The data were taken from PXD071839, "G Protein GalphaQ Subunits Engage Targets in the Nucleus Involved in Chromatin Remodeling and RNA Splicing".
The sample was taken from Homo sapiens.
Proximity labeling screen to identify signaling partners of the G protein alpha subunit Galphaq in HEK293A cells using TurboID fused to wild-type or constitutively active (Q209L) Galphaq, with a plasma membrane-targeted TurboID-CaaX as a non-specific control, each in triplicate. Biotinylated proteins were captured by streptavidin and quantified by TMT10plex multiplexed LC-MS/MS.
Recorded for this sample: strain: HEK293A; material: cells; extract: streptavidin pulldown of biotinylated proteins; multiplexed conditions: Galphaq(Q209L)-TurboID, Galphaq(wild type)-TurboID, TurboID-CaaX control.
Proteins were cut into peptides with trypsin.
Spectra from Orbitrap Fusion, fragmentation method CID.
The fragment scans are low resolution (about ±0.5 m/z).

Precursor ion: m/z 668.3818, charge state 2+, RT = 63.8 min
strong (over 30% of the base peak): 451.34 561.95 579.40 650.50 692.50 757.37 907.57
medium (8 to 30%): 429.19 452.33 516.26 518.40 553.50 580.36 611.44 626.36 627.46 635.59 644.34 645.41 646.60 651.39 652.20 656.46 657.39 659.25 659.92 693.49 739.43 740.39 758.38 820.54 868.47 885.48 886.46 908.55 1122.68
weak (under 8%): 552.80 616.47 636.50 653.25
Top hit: NVSQSQLQK[+304.2071], probability 0.99
Modifications: a TMTpro tag on K9
Explained intensity: 80%
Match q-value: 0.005
Source protein: Poly(A) RNA polymerase, mitochondrial (MTPAP, Q9NVV4)
Organism: Homo sapiens
Measured neutral mass: 1334.749 Da
Residues the ladder does not order: none
Interpreted peaks: 451.34 y1, 579.40 y2, 692.50 y3, 820.54 y4, 907.57 y5, 518.40 y6++, 1122.68 y7, 561.95 y7++, 611.44 y8++, 429.19 b4, 516.26 b5, 644.34 b6, 757.37 b7, 885.48 b8, 552.80 y7-H2O++, 626.36 b6-H2O, 739.43 b7-H2O, 740.39 b7-NH3, 868.47 b8-NH3, 616.47 a6, 659.25 parent-H2O++, 452.33 y1 iso1, 580.36 y2 iso1, 645.41 b6 iso1, 693.49 y3 iso1, 758.38 b7 iso1, 886.46 b8 iso1, 908.55 y5 iso1